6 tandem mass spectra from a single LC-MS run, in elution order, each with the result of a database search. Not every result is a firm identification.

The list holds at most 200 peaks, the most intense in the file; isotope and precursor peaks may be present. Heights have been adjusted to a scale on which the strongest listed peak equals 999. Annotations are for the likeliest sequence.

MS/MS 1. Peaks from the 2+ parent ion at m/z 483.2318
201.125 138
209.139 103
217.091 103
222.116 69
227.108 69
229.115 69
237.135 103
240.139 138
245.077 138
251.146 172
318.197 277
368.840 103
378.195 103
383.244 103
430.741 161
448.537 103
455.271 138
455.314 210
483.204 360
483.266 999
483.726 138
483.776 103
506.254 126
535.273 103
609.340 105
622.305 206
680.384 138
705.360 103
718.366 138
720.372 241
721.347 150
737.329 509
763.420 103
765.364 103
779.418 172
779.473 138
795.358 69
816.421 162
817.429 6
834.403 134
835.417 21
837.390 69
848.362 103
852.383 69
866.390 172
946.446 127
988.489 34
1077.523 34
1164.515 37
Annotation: none
Sequences that fit: no peptide assigned

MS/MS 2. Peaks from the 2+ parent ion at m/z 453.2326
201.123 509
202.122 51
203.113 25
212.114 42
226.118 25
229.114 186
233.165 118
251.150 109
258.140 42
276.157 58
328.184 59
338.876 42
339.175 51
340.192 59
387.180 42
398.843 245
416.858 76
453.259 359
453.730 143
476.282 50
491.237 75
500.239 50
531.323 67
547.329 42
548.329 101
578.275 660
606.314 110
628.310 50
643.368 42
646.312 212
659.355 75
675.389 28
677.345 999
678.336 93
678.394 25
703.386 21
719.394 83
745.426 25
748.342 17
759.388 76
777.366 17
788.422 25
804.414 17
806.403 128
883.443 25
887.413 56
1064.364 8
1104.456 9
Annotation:
276.157	y2
491.237	y4
578.275	y5
677.345	y6
339.175	y6(2+)
229.114	b2
328.184	b3
258.140	y2-H2O
387.180	y3-NH3
201.123	a2
Sequences that fit:
- DLVSSQEK - uncertain, 60%

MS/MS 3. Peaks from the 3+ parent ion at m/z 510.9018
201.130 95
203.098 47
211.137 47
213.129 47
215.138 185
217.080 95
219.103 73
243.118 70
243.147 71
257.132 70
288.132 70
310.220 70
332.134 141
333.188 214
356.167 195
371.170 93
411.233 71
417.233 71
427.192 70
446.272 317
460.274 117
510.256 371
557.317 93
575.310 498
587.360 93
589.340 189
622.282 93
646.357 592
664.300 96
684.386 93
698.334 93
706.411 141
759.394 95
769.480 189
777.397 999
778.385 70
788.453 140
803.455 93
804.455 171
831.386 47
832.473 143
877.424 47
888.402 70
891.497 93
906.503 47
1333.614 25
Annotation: none
Sequences that fit: not identified

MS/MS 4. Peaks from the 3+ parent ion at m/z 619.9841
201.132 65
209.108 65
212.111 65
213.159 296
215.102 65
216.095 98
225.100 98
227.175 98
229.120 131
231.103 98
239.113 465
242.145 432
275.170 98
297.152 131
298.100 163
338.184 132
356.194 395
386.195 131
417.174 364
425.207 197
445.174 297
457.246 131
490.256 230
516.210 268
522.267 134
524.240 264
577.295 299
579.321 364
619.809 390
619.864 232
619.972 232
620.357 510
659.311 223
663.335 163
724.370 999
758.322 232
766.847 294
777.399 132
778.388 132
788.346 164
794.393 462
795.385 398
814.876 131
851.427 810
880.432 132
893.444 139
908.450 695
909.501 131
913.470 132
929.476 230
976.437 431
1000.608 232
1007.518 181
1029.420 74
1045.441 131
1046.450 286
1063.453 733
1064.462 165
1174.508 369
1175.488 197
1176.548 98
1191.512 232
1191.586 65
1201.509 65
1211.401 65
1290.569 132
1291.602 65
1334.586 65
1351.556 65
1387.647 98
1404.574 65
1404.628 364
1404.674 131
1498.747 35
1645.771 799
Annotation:
522.267	y4
976.437	y8
1063.453	y9
1191.512	y10
1290.569	y11
1404.628	y12
766.847	y13(2+)
1645.771	y14
213.159	b2
1045.441	y9-H2O
1046.450	y9-NH3
1174.508	y10-NH3
758.322	y13-NH3(2+)
814.876	y14-NH3(2+)
356.194	int LQN
1064.462	y9 13C
Sequences that fit:
- VLLQNVQSGMEHNFNK - probable, 95%
Mods: none
Theoretical neutral mass: 1856.9203 Da

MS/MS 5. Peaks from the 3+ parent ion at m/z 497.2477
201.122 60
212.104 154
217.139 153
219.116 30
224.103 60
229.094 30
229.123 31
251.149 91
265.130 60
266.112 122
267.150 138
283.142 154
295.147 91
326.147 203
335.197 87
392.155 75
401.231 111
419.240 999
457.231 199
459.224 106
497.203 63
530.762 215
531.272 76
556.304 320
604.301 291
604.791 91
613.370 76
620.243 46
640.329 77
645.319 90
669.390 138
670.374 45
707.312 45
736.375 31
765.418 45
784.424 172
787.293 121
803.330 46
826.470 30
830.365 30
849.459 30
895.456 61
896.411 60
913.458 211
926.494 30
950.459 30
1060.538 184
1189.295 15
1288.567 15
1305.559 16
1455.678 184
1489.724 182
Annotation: none
Sequences that fit: unidentified

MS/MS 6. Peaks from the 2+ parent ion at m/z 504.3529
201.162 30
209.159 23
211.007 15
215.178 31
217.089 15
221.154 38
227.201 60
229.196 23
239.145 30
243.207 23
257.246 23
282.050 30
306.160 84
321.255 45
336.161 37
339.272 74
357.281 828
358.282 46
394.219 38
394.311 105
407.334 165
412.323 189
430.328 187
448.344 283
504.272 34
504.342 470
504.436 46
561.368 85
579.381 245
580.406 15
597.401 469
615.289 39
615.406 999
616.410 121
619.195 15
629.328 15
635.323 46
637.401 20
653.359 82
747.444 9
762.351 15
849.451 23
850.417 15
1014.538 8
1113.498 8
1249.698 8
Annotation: none
Sequences that fit: unassigned

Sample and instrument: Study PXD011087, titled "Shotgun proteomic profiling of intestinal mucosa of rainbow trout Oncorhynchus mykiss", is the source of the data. Source species: Oncorhynchus mykiss. Rainbow trout were bath-exposed to Yersinia ruckeri biotype 1 (CSF007-82) or biotype 2 (A7959-11), or mock-exposed to sterile broth, and the posterior intestinal mucosa was sampled to profile proteome changes. Pools of three fish form three biological replicates per group; these runs are the information-dependent acquisition runs at 3 days post exposure. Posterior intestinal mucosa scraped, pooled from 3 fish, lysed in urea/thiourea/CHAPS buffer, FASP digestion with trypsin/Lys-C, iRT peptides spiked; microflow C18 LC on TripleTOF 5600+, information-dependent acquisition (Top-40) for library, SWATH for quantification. Recorded for this sample: material: posterior intestinal mucosa; treatment: Yersinia ruckeri biotype 2 (A7959-11) bath exposure; time: 3 days post exposure; extract: FASP tryptic digest. enzyme=trypsin. Analysis was carried out on TripleTOF 5600.